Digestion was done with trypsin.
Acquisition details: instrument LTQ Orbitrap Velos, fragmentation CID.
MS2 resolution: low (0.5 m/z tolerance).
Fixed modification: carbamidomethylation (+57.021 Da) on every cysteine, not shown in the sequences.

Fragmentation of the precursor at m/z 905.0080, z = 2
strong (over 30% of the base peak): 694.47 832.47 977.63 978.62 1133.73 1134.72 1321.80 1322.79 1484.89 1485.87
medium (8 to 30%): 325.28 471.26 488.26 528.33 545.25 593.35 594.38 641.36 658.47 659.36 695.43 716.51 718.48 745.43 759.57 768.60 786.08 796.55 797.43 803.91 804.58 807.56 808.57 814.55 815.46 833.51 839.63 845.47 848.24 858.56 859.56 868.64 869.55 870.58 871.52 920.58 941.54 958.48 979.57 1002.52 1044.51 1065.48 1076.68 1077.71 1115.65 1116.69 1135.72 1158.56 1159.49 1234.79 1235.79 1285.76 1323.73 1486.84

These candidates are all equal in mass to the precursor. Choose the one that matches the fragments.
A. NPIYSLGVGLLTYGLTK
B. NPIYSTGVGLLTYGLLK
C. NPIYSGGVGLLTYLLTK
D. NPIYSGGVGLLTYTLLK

Answer: B, NPIYSTGVGLLTYGLLK.

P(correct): 99%
Fragment matches: 977.63 (y9); 1321.80 (y13); 978.62 (y9+i); 1484.89 (y14); 1133.73 (y11); 1322.79 (y13+i); 1485.87 (y14+i); 694.47 (y6); 1134.72 (y11+i); 832.47 (b8); 807.56 (y7); 1076.68 (y10); 1234.79 (y12); 593.35 (y5); 325.28 (b3); 920.58 (y8); 848.24 (y16(2+)); 1077.71 (y10+i); 488.26 (b4); 808.57 (y7+i); 1235.79 (y12+i); 471.26 (b4-NH3); 1115.65 (b11); 815.46 (b8-NH3); 833.51 (b8+i); 695.43 (y6+i); 1002.52 (b10); 659.36 (b6-NH3)